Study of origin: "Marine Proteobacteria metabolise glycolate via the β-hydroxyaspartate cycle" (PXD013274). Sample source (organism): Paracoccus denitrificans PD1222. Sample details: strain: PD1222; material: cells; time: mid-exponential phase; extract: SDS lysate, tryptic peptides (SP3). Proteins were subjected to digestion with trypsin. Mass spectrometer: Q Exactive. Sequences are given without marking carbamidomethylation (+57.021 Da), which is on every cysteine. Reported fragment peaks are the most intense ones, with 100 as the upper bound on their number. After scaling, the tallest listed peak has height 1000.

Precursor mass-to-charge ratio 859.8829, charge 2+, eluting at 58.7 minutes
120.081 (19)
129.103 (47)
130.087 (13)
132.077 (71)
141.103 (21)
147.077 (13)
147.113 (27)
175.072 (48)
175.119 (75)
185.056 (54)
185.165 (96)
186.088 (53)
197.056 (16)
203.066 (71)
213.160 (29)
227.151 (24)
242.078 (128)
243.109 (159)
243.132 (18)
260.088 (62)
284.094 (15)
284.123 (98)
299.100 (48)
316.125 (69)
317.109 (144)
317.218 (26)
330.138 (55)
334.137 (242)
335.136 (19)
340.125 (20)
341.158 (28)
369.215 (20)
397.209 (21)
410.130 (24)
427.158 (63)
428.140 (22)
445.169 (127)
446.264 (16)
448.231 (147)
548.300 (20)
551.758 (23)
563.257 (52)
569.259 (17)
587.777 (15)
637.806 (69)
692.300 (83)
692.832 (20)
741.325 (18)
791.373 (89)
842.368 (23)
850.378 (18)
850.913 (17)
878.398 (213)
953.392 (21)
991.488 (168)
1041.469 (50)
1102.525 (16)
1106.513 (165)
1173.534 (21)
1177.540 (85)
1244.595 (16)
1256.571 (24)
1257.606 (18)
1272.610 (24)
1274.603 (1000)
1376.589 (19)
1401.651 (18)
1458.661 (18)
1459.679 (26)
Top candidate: DSGGQPADLSVEDSWR
Chance of being right: 99%
Modifications: none
Chemical formula: C71H107N21O29
Mass error: -1.8 ppm
Bonds covered: 13 of 15
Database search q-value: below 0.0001
Protein: Vitamin B12-dependent ribonucleotide reductase (Pden_0951, A1B0L8)
Organism: Paracoccus denitrificans
Neutral mass: 1717.751 Da
Labelled peaks: a2 = 175.072, y1 = 175.119, b2-H2O = 185.056, int. GQ = 186.088, b2 = 203.066, b3-H2O = 242.078, int. GGQ = 243.109, b3 = 260.088, int. PAD = 284.123, b4-H2O = 299.100, b4 = 317.109, int. SGGQ = 330.138, int. PADL = 397.209, b5-H2O = 427.158, b5-NH3 = 428.140, b5 = 445.169, y3 = 448.231, y4 = 563.257, y11(2+) = 637.806, y5 = 692.300, y12-H2O(2+) = 692.832, y6 = 791.373, y7 = 878.398, y8 = 991.488, y9 = 1106.513, y10 = 1177.540, y11 = 1274.603, y13 = 1459.679